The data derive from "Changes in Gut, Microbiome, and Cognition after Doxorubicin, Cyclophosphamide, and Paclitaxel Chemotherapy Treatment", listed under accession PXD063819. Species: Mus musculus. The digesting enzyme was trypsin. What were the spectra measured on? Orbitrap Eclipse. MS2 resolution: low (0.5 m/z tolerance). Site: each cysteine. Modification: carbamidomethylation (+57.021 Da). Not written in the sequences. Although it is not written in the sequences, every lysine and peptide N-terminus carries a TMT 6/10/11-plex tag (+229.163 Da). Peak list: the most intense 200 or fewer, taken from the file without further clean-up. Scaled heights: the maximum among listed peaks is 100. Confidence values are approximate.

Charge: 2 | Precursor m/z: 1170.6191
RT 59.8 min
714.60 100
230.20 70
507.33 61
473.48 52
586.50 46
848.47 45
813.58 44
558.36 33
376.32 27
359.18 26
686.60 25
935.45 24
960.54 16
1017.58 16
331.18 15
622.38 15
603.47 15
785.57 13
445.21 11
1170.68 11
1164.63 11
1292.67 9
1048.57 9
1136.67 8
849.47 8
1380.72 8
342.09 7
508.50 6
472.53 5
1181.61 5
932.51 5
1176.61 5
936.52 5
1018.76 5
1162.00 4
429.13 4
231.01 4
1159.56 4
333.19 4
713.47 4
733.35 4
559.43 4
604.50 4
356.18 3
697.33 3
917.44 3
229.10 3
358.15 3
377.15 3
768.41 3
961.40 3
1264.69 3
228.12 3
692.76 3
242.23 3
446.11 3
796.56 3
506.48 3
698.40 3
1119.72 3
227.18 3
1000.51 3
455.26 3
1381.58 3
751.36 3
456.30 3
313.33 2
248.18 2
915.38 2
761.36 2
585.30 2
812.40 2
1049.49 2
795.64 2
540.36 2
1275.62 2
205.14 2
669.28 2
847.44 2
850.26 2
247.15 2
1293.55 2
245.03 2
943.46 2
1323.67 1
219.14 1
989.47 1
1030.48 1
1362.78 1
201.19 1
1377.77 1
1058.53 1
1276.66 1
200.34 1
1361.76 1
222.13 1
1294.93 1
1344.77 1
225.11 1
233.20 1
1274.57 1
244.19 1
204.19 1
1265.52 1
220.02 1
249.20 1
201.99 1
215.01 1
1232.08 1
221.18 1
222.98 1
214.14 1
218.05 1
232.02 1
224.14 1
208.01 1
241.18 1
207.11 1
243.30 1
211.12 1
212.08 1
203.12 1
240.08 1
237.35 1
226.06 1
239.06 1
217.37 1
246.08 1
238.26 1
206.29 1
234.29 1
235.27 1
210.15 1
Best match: ENLQVFGFQLSPEDMK
P(correct): 0.99
Competing matches: none in contention
Formula: C100[13C]8H168N22[15N]2O31S
Precursor mass error: -0.0 ppm
Cleavages seen: 15 of 15
Order taken from the database: none
Peaks accounted for: 376.32 -> y1, 507.33 -> y2, 622.38 -> y3, 751.36 -> y4, 848.47 -> y5, 935.45 -> y6, 1048.57 -> y7, 1176.61 -> y8, 1380.72 -> y10, 359.18 -> b1, 473.48 -> b2, 586.50 -> b3, 714.60 -> b4, 813.58 -> b5, 960.54 -> b6, 1017.58 -> b7, 1164.63 -> b8, 1292.67 -> b9, 733.35 -> y4-H2O, 917.44 -> y6-H2O, 1159.56 -> y8-NH3, 455.26 -> b2-H2O, 697.33 -> b4-NH3, 796.56 -> b5-NH3, 1000.51 -> b7-NH3, 1275.62 -> b9-NH3, 331.18 -> a1, 445.21 -> a2, 558.36 -> a3, 785.57 -> a5, 932.51 -> a6, 1136.67 -> a8, 1264.69 -> a9, 377.15 -> y1 iso1, 508.50 -> y2 iso1, 849.47 -> y5 iso1, 936.52 -> y6 iso1, 961.40 -> b6 iso1, 1018.76 -> b7 iso1, 1049.49 -> y7 iso1, 1276.66 -> b9-NH3 iso1, 1293.55 -> b9 iso1, 1381.58 -> y10 iso1